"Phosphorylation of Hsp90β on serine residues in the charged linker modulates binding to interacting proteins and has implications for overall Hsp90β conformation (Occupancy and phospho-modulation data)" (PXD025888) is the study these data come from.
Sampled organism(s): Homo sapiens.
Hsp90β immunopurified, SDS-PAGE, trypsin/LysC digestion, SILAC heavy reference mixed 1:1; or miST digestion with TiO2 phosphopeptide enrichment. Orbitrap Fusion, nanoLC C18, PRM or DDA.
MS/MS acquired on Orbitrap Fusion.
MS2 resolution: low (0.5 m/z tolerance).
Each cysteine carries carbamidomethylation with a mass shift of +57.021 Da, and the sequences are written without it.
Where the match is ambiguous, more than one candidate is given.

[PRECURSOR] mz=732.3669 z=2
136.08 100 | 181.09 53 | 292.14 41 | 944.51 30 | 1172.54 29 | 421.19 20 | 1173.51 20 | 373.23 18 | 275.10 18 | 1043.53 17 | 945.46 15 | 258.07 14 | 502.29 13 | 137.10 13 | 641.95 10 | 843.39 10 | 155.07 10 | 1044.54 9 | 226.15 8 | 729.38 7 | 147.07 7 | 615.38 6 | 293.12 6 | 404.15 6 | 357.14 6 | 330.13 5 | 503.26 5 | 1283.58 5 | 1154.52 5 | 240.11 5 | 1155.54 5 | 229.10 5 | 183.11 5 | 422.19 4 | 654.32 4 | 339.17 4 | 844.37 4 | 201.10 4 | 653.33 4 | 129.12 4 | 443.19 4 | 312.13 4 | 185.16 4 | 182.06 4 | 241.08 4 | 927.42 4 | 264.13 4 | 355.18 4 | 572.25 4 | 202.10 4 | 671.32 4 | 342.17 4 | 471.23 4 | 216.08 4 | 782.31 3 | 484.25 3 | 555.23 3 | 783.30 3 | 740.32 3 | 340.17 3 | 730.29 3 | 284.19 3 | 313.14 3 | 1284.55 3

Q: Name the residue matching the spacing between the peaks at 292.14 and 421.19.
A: The observed gap, 129.05, agrees with the residue mass of glutamate (E), 129.04.

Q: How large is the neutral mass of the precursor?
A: It is 1462.719 Da, since (m/z − 1.00728) × 2 gives that value.

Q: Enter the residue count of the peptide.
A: Its length is 12 residues.

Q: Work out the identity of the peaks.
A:
155.07	y1
226.15	y2
373.23	y3
502.29	y4
615.38	y5
729.38	y6
843.39	y7
944.51	y8
1043.53	y9
1172.54	y10
292.14	b2
421.19	b3
355.18	y3-18
484.25	y4-18
927.42	y8-17
1154.52	y10-18
1283.58	y11-17
641.95	y11-18^2
275.10	b2-17
404.15	b3-17
264.13	a2
730.29	y6 M+1
844.37	y7 M+1
1044.54	y9 M+1
1173.51	y10 M+1
1284.55	y11-17 M+1

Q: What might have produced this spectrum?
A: YQEVTNNLEFAK[Label:13C(6)15N(2)]
ID confidence: near certain, 99%

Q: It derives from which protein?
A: Caprin-1 (CAPRIN1, Q14444), residues 99 to 110.

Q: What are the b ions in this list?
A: b2 and b3.

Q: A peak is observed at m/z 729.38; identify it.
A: At m/z 729.38 the ion is y6, which denotes the last 6 residues (NLEFAK), charge 1+.